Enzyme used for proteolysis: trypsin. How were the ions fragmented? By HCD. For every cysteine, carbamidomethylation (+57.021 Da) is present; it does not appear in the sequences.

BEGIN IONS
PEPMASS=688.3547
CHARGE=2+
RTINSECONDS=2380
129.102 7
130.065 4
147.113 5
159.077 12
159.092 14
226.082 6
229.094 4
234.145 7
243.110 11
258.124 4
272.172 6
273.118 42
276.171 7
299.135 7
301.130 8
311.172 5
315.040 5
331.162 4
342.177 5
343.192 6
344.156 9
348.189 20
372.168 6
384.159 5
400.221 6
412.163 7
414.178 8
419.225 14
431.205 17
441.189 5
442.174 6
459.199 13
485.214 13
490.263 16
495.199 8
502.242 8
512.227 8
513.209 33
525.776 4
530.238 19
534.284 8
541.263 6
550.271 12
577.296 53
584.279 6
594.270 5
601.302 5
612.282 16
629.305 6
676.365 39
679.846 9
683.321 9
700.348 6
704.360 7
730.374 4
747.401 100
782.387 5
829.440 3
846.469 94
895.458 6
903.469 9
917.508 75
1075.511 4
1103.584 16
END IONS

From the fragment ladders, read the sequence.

With a charge of 2+, the precursor at m/z 688.3547 amounts to 1374.695 Da as a neutral molecule.

Beginning at water plus a proton (19.018), read the y ions from the C-terminus:
y1 147.113: +128.095 = K
y2 234.145: +87.032 = S
y3 348.189: +114.044 = N
y4 419.225: +71.036 = A
y5 490.263: +71.038 = A
y6 577.296: +87.033 = S
y7 676.365: +99.069 = V
y8 747.401: +71.036 = A
y9 846.469: +99.068 = V
y10 917.508: +71.039 = A
y11 1103.584: +186.076 = W
The whole peptide (MH+) lies 272.12 above the last y ion, matching a gap that this step does not resolve

b ladder as read from the N-terminus, with a proton (1.007) as the base:
b2 159.077: +158.070 = a gap, perhaps A + S, or G + T
b3 273.118: +114.041 = N
b4 459.199: +186.081 = W
b5 530.238: +71.039 = A
b6 629.305: +99.067 = V
b7 700.348: +71.043 = A

Putting the steps together: [gap 158.070]NWAVAVSAANSK. This is not a full sequence.

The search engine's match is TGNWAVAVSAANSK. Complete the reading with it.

- TG: calculated 158.069, observed 158.070
Peptide mass: 1374.689 Da (calculated).

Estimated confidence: confident, 99%
Annotated peaks: 129.102 -> y1-H2O, 147.113 -> y1, 159.077 -> b2, 159.092 -> imm W, 234.145 -> y2, 258.124 -> internal-WA, 273.118 -> b3, 301.130 -> internal-NW, 331.162 -> y3-NH3, 344.156 -> internal-SAAN, 348.189 -> y3, 372.168 -> internal-NWA, 419.225 -> y4, 431.205 -> a4, 441.189 -> b4-H2O, 442.174 -> b4-NH3, 459.199 -> b4, 490.263 -> y5, 502.242 -> a5, 512.227 -> b5-H2O, 513.209 -> b5-NH3, 530.238 -> b5, 577.296 -> y6, 612.282 -> b6-NH3, 629.305 -> b6, 676.365 -> y7, 679.846 -> precursor-NH3²⁺, 683.321 -> b7-NH3, 700.348 -> b7, 730.374 -> y8-NH3, 747.401 -> y8, 782.387 -> b8-NH3, 829.440 -> y9-NH3, 846.469 -> y9, 917.508 -> y10, 1103.584 -> y11